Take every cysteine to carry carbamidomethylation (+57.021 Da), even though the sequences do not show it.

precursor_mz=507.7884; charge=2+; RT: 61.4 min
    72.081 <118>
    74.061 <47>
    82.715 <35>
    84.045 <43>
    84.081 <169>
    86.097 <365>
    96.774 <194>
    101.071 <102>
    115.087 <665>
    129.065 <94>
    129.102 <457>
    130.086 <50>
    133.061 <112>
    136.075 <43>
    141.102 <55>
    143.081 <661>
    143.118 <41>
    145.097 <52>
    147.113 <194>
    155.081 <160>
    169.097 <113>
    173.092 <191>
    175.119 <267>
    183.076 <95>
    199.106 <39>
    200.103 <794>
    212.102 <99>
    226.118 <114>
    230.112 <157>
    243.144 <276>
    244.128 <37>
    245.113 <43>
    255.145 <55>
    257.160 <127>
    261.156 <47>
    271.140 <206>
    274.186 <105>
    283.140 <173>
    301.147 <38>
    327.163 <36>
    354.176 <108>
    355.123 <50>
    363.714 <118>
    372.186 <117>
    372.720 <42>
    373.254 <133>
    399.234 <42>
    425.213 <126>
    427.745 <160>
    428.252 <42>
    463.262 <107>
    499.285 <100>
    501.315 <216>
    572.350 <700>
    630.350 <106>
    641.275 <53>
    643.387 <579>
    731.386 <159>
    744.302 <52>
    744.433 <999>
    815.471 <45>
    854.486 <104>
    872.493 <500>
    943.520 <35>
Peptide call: AAGATAAQVVR
Confidence in the match: 99%
Alternative assignments: -
PTMs: none
Calculated monoisotopic mass: 1013.5618 Da
Intensity explained: 75%
Bond coverage: 10 of 10
Measured neutral mass: 1013.562 Da
Residues the ladder does not order: none
Peak annotations: 175.119 y1 +R, 274.186 y2 +V, 373.254 y3 +V, 501.315 y4 +Q, 572.350 y5 +A, 643.387 y6 +A, 744.433 y7 +T, 372.720 y7^2+, 815.471 y8 +A, 872.493 y9 +G, 943.520 y10 +A, 143.081 b2 +AA, 200.103 b3 +G, 271.140 b4 +A, 372.186 b5 +T, 257.160 y2-NH3, 363.714 y7-H2O^2+, 399.234 y8-H2O^2+, 854.486 y9-H2O, 427.745 y9-H2O^2+, 463.262 y10-H2O^2+, 354.176 b5-H2O, 425.213 b6-H2O, 115.087 a2, 243.144 a4, 129.065 internal-AG, 145.097 internal-AT-CO, 155.081 internal-AT-H2O, 173.092 internal-AT, 212.102 internal-GAT-H2O, 226.118 internal-ATA-H2O, 230.112 internal-GAT, 244.128 internal-ATA, 301.147 internal-AGAT, 72.081 immonium V, 74.061 immonium T, 84.045 immonium Q-NH3, 101.071 immonium Q

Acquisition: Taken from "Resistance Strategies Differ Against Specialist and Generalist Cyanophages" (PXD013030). Recorded for this sample: organism: Synechococcus; treatment: cyanophage infection. The digestion used trypsin. Data were collected with HCD fragmentation on Q Exactive.